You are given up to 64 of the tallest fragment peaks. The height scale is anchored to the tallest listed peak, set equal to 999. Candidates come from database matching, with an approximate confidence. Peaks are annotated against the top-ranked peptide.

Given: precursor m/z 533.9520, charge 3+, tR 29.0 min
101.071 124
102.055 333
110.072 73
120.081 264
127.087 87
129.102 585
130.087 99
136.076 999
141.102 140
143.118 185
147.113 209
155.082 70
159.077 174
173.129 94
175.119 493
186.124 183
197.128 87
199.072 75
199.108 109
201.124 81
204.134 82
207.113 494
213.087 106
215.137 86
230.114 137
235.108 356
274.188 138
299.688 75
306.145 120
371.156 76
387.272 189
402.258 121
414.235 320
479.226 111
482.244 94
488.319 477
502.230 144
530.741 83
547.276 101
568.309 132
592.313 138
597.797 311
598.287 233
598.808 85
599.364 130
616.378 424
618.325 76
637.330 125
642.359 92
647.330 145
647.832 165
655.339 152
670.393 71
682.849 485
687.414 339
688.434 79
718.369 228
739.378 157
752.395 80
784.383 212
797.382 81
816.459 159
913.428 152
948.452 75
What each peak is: y1 (175.119), y4 (488.319), y5 (616.378), y6 (687.414), imm E (102.055), b3 (414.235), b11-H2O++ (598.287), b7 (784.383), y3 (387.272), y7 (816.459), b6 (655.339), b8 (913.428), y2 (274.188), b5 (568.309), b6-H2O (637.330), imm Q (101.071), b3-NH3++ (199.108), internal PGSE (371.156), y5-H2O++ (299.688), y6-NH3 (670.393)
Suggested sequence: KLD[+57.0215]PGSEEAQTLVR (low); else [+57.0215]-KLDPGSEEAQTLVR (very low); else K[+57.0215]LDPGSEEAQTLVR (very low)
These differ only in where the modification sits.

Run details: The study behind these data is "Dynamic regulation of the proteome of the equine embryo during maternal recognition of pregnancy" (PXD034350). Sample origin: Equus caballus. Recorded for this sample: material: embryo (conceptus). Proteins were subjected to digestion with trypsin. Acquisition details: instrument Q Exactive HF, fragmentation HCD.